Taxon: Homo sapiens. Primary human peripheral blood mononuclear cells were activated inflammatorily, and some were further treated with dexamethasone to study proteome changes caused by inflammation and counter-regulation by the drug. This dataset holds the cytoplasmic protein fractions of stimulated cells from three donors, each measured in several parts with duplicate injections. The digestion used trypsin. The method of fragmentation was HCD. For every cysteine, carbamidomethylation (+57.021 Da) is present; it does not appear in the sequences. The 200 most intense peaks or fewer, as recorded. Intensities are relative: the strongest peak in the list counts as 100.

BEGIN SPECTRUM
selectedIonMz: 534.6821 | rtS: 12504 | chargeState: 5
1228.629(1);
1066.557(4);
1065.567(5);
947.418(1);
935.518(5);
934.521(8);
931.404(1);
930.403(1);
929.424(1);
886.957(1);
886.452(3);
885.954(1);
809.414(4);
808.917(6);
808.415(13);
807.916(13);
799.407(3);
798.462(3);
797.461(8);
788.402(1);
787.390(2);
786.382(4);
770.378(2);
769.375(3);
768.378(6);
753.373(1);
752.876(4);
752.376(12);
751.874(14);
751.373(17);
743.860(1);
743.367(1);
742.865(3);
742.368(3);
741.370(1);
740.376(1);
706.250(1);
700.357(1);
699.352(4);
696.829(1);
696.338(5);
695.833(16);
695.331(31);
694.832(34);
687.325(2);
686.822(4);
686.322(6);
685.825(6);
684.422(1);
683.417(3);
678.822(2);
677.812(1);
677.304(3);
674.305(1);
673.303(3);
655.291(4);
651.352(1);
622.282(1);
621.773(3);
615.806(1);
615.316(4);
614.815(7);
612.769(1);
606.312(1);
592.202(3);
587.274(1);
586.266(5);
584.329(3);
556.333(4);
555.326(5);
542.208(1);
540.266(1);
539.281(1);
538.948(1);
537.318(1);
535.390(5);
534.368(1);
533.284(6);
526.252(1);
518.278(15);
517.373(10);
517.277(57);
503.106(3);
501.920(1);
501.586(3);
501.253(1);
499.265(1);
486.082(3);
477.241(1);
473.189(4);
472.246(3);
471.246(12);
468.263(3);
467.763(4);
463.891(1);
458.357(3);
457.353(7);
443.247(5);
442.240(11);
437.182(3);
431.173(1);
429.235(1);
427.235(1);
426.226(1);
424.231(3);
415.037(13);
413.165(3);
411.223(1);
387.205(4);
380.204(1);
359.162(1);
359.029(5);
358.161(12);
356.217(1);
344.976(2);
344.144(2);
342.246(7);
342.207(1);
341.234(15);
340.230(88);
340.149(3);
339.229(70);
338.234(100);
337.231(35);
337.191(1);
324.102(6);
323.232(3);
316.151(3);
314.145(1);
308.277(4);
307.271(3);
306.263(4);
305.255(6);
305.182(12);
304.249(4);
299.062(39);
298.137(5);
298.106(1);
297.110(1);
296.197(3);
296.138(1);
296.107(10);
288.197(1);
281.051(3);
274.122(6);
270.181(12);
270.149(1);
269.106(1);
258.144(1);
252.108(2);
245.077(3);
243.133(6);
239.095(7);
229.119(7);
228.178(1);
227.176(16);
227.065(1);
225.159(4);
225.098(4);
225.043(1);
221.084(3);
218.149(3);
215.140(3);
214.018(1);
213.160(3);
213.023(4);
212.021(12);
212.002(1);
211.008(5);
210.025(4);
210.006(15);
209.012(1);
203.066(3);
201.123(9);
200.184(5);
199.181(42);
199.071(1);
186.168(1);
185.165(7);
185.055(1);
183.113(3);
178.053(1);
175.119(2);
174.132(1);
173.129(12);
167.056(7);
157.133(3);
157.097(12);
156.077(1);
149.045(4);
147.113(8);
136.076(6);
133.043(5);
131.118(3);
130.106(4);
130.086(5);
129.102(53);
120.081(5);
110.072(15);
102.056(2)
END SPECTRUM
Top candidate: ILEDLDSLGVLICYMHNKIHSAK
Certainty: very strong
Elemental formula: C118H193N31O35S2
Calculated monoisotopic mass: 2668.3717 Da
Precursor error: +0.9 ppm
Matched intensity: 42%
Organism: Homo sapiens
Annotation:
imm(E)	102.056
imm(H)	110.072
y1-H2O+	129.102
y1-NH3+	130.086
y1-H2O+ M+1	130.106
imm(C(cam))	133.043
imm(Y)	136.076
y1+	147.113
a2+	199.181
a2+ M+1	200.184
y2-NH3+	201.123
y2+	218.149
b2+	227.176
b2+ M+1	228.178
SLG internal	258.144
LGV internal	270.181
y3+	305.182
LDS internal	316.151
LED-H2O internal	340.149
DLD internal	344.144
b3+	356.217
LED internal	358.161
LED internal M+1	359.162
HNK internal	380.204
LIC internal	387.205
y4-H2O+	424.231
LDSL internal	429.235
ICY internal	437.182
y4+	442.240
a4+	443.247
y8++	467.763
y8++ M+1	468.263
b4+	471.246
b4+ M+1	472.246
EDLD internal	473.189
y12+++	501.253
y5-H2O+	537.318
y13+++	538.948
y13+++ M+1	539.281
y5+	555.326
a5+	556.333
b5+	584.329
CYMH internal	592.202
y10++	614.815
y10++ M+1	615.316
y6+	683.417
y6+ M+1	684.422
y11-H2O++	685.825
y11-NH3++	686.322
y11-NH3++ M+1	686.822
y11-NH3++ M+2	687.325
y11++	694.832
y11++ M+1	695.331
y11++ M+2	695.833
y11++ M+3	696.338
b6+	699.352
b6+ M+1	700.357
y12-H2O++	742.368
y12-NH3++	742.865
y12-NH3++ M+1	743.367
y12++	751.373
y12++ M+1	751.874
y12++ M+2	752.376
y12++ M+3	752.876
b7-H2O+	768.378
b7-H2O+ M+1	769.375
b7-H2O+ M+2	770.378
b7+	786.382
b7+ M+1	787.390
y7+	797.461
y7+ M+1	798.462
y13-NH3++	799.407
y13++	807.916
y13++ M+1	808.415
y13++ M+2	808.917
y13++ M+3	809.414
y15++	885.954
y8+	934.521
y8+ M+1	935.518
y9+	1065.567
y10+	1228.629